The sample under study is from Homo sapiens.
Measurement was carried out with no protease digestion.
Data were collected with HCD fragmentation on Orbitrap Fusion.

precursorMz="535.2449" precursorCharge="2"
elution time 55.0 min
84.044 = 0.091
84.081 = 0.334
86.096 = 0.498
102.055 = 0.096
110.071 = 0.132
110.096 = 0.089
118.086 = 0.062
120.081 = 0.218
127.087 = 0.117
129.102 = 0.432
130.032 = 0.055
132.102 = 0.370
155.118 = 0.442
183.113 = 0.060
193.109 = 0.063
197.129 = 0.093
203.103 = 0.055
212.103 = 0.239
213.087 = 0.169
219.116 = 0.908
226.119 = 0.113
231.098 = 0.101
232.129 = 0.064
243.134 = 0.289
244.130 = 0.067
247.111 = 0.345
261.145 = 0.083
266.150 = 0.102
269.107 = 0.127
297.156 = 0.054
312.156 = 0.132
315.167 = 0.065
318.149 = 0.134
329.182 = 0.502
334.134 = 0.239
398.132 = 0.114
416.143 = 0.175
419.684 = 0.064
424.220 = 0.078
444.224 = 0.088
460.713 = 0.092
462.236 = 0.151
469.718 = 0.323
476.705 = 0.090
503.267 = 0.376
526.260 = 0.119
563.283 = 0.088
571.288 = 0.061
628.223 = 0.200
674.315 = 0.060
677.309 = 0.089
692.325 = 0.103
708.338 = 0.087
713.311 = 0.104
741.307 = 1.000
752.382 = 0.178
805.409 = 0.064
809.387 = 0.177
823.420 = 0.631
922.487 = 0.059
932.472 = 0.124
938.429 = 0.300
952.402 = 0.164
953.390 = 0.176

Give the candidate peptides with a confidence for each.
HMM[Oxidation]PDLPNV (confidence 0.95)

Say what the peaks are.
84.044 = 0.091 ?
84.081 = 0.334 ?
86.096 = 0.498 immonium L/I
102.055 = 0.096 ?
110.071 = 0.132 immonium H
110.096 = 0.089 ?
118.086 = 0.062 y_1
120.081 = 0.218 ?
127.087 = 0.117 ?
129.102 = 0.432 ?
130.032 = 0.055 ?
132.102 = 0.370 ?
155.118 = 0.442 ?
183.113 = 0.060 ?
193.109 = 0.063 ?
197.129 = 0.093 ?
203.103 = 0.055 ?
212.103 = 0.239 ?
213.087 = 0.169 ?
219.116 = 0.908 ?
226.119 = 0.113 ?
231.098 = 0.101 ?
232.129 = 0.064 y_2
243.134 = 0.289 ?
244.130 = 0.067 ?
247.111 = 0.345 ?
261.145 = 0.083 ?
266.150 = 0.102 ?
269.107 = 0.127 b_2
297.156 = 0.054 ?
312.156 = 0.132 y_3-NH3
315.167 = 0.065 ?
318.149 = 0.134 ?
329.182 = 0.502 y_3
334.134 = 0.239 ?
398.132 = 0.114 b_3-H2O
416.143 = 0.175 b_3
419.684 = 0.064 b_7++
424.220 = 0.078 ?
444.224 = 0.088 ?
460.713 = 0.092 ?
462.236 = 0.151 ?
469.718 = 0.323 ?
476.705 = 0.090 b_8++
503.267 = 0.376 ?
526.260 = 0.119 ?
563.283 = 0.088 ?
571.288 = 0.061 ?
628.223 = 0.200 b_5
674.315 = 0.060 ?
677.309 = 0.089 b_6-CH4SO
692.325 = 0.103 ?
708.338 = 0.087 ?
713.311 = 0.104 a_6
741.307 = 1.000 b_6
752.382 = 0.178 ?
805.409 = 0.064 ?
809.387 = 0.177 ?
823.420 = 0.631 ?
922.487 = 0.059 ?
932.472 = 0.124 ?
938.429 = 0.300 ?
952.402 = 0.164 b_8
953.390 = 0.176 ?

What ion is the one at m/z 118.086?
What appears at m/z 118.086 is y_1, namely the last residue (V), charge 1+.